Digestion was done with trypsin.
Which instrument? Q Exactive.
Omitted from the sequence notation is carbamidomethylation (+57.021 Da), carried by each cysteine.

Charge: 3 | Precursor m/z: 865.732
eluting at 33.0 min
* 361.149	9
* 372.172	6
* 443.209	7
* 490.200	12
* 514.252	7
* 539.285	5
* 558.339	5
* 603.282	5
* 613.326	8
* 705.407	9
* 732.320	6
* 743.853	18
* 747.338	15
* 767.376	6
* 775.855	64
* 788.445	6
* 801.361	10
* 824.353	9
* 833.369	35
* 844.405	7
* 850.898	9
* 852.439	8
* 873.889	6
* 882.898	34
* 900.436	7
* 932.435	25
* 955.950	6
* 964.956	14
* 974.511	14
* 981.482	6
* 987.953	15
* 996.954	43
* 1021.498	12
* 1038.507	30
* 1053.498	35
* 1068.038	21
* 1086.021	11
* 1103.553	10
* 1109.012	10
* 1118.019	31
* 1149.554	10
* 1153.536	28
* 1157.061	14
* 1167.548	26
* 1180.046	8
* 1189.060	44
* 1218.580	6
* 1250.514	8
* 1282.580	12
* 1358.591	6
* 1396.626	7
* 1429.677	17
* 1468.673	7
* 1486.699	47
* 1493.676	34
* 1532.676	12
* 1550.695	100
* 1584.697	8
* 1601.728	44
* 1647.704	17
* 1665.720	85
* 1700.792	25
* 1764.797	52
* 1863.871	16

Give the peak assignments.
361.149 is b4+, 490.200 is b5+, 539.285 is b6-CH4SO+, 558.339 is y5+, 603.282 is b6+, 705.407 is y6+, 732.320 is b7+, 743.853 is y14-CH4SO++, 747.338 is y13++, 775.855 is y14++, 788.445 is y7-CH4SO+, 801.361 is y15-CH4SO++, 824.353 is y15-H2O++, 833.369 is y15++, 850.898 is y16-CH4SO++, 852.439 is y7+, 873.889 is y16-H2O++, 882.898 is y16++, 900.436 is y17-CH4SO++, 932.435 is y17++, 964.956 is y18-CH4SO++, 974.511 is y9-CH4SO+, 981.482 is y8+, 987.953 is y18-H2O++, 996.954 is y18++, 1021.498 is y19-CH4SO++, 1038.507 is y9+, 1053.498 is y19++, 1086.021 is y20-CH4SO++, 1103.553 is y10-CH4SO+, 1109.012 is y20-H2O++, 1118.019 is y20++, 1149.554 is y10-H2O+, 1153.536 is y21++, 1157.061 is y22-CH4SO++, 1167.548 is y10+, 1180.046 is y22-H2O++, 1189.060 is y22++, 1218.580 is y11-CH4SO+, 1282.580 is y11+, 1396.626 is y12+, 1429.677 is y13-CH4SO+, 1486.699 is y14-CH4SO+, 1493.676 is y13+, 1532.676 is y14-H2O+, 1550.695 is y14+, 1601.728 is y15-CH4SO+, 1647.704 is y15-H2O+, 1665.720 is y15+, 1700.792 is y16-CH4SO+, 1764.797 is y16+, 1863.871 is y17+

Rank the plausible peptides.
AM[Oxidation]AAEIEVVDGPNDEGEM[Oxidation]FTRPGK, confident

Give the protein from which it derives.
Cytochrome c1 1, heme protein, mitochondrial (CYC1-1, Q9LK29), residues 129 to 152; number of other genes with the same peptide: 1.

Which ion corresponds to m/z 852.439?
m/z 852.439 is assigned as y7+, that is, the last 7 residues (MFTRPGK), charge 1+.

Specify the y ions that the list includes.
y5, y6, y7, y8, y9, y10, y11, y12, y13, y14, y15, y16, y17, y18, y19, y20, y21 and y22.

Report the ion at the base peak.
m/z 1550.695 corresponds to y14+, i.e. the last 14 residues (GPNDEGEMFTRPGK), charge 1+.